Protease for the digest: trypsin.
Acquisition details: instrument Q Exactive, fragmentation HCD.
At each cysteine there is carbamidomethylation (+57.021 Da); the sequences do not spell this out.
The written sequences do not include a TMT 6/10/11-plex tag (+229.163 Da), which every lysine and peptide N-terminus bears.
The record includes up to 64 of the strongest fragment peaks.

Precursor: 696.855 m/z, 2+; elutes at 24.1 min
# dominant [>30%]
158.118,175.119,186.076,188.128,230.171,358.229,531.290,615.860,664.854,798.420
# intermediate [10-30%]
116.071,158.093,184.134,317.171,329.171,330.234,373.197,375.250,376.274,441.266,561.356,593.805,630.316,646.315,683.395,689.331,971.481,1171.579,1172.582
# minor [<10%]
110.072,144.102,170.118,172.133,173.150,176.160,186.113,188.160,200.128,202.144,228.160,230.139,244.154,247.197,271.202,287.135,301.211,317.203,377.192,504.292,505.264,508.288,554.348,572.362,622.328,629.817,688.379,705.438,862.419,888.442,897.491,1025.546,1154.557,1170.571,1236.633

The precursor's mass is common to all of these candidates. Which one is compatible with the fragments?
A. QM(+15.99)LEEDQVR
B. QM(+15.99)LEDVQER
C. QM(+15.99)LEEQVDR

Answer: B (QM(+15.99)LEDVQER). Tally of matched b and y ions: 5 for A, 7 for B and 5 for C.

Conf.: 0.99
Assignments:
  158.093 y1-NH3
  175.119 y1
  230.171 intact tag
  287.135 y2-NH3
  330.234 a1
  358.229 b1
  441.266 b2-CH4SO
  505.264 b2
  531.290 y4
  554.348 b3-CH4SO
  646.315 y5
  664.854 precursor-CH4SO²⁺
  683.395 b4-CH4SO
  798.420 b5-CH4SO
  862.419 b5
  888.442 y7
  897.491 b6-CH4SO
  971.481 y8-CH4SO
  1025.546 b7-CH4SO